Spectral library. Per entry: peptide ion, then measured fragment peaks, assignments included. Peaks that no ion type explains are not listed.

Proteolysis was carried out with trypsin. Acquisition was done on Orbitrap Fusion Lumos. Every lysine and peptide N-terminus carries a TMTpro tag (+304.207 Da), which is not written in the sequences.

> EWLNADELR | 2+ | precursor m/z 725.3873
(175.119;370) y1
(271.175;76) y2-NH3
(288.202;748) y2
(301.114;35) NAD internal
(305.213;106) cleaved tag
(316.113;32) ADE internal
(399.235;75) y3-H2O
(406.261;96) a1
(414.212;40) WLN internal
(417.245;1000) y3
(434.257;487) b1
(515.247;71) y4-NH3
(532.271;85) y4
(592.339;64) a2
(603.309;99) y5
(620.336;341) b2
(700.325;98) y6-NH3
(705.425;43) a3
(716.379;75) p-H2O²⁺
(717.351;153) y6
(733.420;354) b3
(830.435;175) y7
(847.461;194) b4
(918.498;120) b5
(999.489;41) y8-NH3
(1016.513;629) y8
(1033.526;427) b6
(1134.570;43) a7
(1162.568;348) b7
Confidence: 99%

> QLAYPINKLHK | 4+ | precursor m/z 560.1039
(136.075;444) imm(Y)
(211.144;46) PI internal
(294.693;130) y2²⁺
(305.214;210) cleaved tag
(325.186;53) PIN internal
(351.235;34) y3²⁺
(416.608;48) y5³⁺
(433.274;461) b1
(451.320;433) y1
(486.652;166) y7³⁺
(546.356;508) b2
(567.387;94) y4²⁺
(588.378;367) y2
(617.394;1000) b3
(624.407;297) y5²⁺
(660.439;89) INK internal
(701.462;129) y3
(729.476;463) y7²⁺
(752.462;113) a4
(757.490;93) PINK internal
(759.961;53) b8-H2O²⁺
(768.971;89) b8²⁺
(780.457;586) b4
(811.005;62) y8²⁺
(825.515;80) b9²⁺
(846.518;29) y9²⁺
(870.572;64) PINKL internal
(1007.629;33) PINKLH internal
Confidence: 99%

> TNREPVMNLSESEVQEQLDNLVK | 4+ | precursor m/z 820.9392
(199.071;22) SE-H2O internal
(217.082;25) SE internal
(228.133;58) NL internal
(230.076;30) DN internal
(240.097;51) QE-H2O internal
(258.108;100) QE internal
(305.213;54) cleaved tag
(339.165;23) EVQ-H2O internal
(343.160;62) LDN internal
(357.176;50) EVQ internal
(368.156;41) QEQ-H2O internal
(386.166;41) QEQ internal
(451.319;737) y1
(456.243;22) LDNL internal
(501.287;56) b6²⁺
(550.387;798) y2
(566.807;60) b7²⁺
(623.828;121) b8²⁺
(663.471;110) y3
(680.370;214) b9²⁺
(714.880;40) b10-H2O²⁺
(723.887;123) b10²⁺
(777.514;84) y4
(779.404;49) b11-H2O²⁺
(788.407;306) b11²⁺
(831.923;195) b12²⁺
(887.438;196) b13-H2O²⁺
(896.444;1000) b13²⁺
(936.972;50) b14-H2O²⁺
(945.978;402) b14²⁺
(1005.622;44) y6
(1010.006;248) b15²⁺
(1074.529;183) b16²⁺
(1138.556;85) b17²⁺
(1252.615;27) b19²⁺
Confidence: 99%